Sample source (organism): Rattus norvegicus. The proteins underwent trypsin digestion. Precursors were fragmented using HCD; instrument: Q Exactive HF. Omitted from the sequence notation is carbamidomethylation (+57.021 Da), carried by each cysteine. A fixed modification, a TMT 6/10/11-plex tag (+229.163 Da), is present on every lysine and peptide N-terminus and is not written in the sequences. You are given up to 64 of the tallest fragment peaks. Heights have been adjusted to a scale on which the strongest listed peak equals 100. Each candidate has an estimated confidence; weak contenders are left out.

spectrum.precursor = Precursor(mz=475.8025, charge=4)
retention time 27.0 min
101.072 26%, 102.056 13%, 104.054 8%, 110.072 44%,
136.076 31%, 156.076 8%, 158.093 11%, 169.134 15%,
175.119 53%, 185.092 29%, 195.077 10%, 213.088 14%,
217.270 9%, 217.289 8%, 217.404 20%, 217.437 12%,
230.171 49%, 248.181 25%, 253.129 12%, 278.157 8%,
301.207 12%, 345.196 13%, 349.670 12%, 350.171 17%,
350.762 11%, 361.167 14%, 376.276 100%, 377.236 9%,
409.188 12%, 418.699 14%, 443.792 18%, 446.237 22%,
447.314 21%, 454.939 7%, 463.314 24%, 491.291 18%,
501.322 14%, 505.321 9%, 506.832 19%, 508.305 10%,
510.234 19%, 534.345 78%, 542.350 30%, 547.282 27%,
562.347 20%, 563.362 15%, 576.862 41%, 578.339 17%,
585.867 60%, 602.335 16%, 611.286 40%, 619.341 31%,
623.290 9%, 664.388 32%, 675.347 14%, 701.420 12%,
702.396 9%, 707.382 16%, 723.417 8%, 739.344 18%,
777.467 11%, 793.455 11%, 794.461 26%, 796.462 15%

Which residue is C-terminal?
The residue is lysine (K).

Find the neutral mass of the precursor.
It is 1899.181 Da, since (m/z − 1.00728) × 4 gives that value.

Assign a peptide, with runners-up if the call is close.
KLPQSASPVSAK (99%)

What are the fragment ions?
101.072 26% imm(Q), 102.056 13% ?, 104.054 8% ?, 110.072 44% ?,
136.076 31% ?, 156.076 8% ?, 158.093 11% ?, 169.134 15% ?,
175.119 53% ?, 185.092 29% ?, 195.077 10% ?, 213.088 14% ?,
217.270 9% ?, 217.289 8% ?, 217.404 20% ?, 217.437 12% ?,
230.171 49% intact tag, 248.181 25% ?, 253.129 12% ?, 278.157 8% ?,
301.207 12% ?, 345.196 13% ?, 349.670 12% ?, 350.171 17% ?,
350.762 11% b_2^2, 361.167 14% ?, 376.276 100% y_1, 377.236 9% ?,
409.188 12% ?, 418.699 14% ?, 443.792 18% ?, 446.237 22% ?,
447.314 21% y_2, 454.939 7% ?, 463.314 24% b_4^2, 491.291 18% ?,
501.322 14% ?, 505.321 9% ?, 506.832 19% b_5^2, 508.305 10% ?,
510.234 19% ?, 534.345 78% y_3, 542.350 30% b_6^2, 547.282 27% ?,
562.347 20% ?, 563.362 15% ?, 576.862 41% b_7-H2O^2, 578.339 17% ?,
585.867 60% b_7^2, 602.335 16% ?, 611.286 40% ?, 619.341 31% ?,
623.290 9% ?, 664.388 32% ?, 675.347 14% ?, 701.420 12% ?,
702.396 9% ?, 707.382 16% ?, 723.417 8% ?, 739.344 18% ?,
777.467 11% ?, 793.455 11% ?, 794.461 26% ?, 796.462 15% ?